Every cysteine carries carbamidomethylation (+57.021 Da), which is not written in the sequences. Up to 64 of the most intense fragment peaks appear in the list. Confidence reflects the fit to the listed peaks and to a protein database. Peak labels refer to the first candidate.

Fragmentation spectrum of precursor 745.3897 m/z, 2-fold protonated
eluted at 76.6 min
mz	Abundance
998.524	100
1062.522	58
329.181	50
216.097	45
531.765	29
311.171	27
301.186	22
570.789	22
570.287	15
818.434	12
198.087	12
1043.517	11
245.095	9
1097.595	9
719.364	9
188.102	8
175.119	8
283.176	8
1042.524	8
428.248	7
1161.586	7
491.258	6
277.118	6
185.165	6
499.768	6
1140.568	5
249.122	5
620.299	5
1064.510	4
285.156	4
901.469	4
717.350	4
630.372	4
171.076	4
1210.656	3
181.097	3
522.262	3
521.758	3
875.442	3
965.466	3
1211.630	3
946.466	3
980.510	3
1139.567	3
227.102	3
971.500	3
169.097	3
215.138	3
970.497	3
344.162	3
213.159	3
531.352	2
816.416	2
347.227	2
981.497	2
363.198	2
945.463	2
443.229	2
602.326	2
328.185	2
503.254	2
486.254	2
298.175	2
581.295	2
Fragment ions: 175.119 [y1], 363.198 [y3], 491.258 [y4], 620.299 [y5], 719.364 [y6], 818.434 [y7], 965.466 [y8], 1062.522 [y9], 531.765 [y9^2], 1161.586 [y10], 581.295 [y10^2], 216.097 [b2], 329.181 [b3], 428.248 [b4], 901.469 [y8-64], 998.524 [y9-64], 499.768 [y9-64^2], 1097.595 [y10-64], 198.087 [b2-18], 311.171 [b3-18], 981.497 [b9-18], 188.102 [a2], 301.186 [a3], 185.165 [internal LV-28], 213.159 [internal LV], 215.138 [internal TL], 245.095 [internal PM[Oxidation]], 328.185 [internal VVE], 344.162 [internal VPM[Oxidation]], 443.229 [internal VPM[Oxidation]V]
Top hit: NTLVPM[Oxidation]VVEQTSR
Match probability: 99%
Theoretical neutral mass: 1488.7606 Da; Error: +2.8 ppm; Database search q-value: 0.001; Neutral mass: 1488.765 Da; Stretches of unproven order: N1-T2, T11-S12

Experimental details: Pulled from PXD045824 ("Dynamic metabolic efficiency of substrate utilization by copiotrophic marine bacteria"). Species listed for the study: Alteromonas macleodii and Ruegeria pomeroyi DSS-3. Experimental condition: strain: DSS-3; material: cells; medium: acetate. Proteolytic enzyme: trypsin. What were the spectra measured on? Orbitrap Fusion.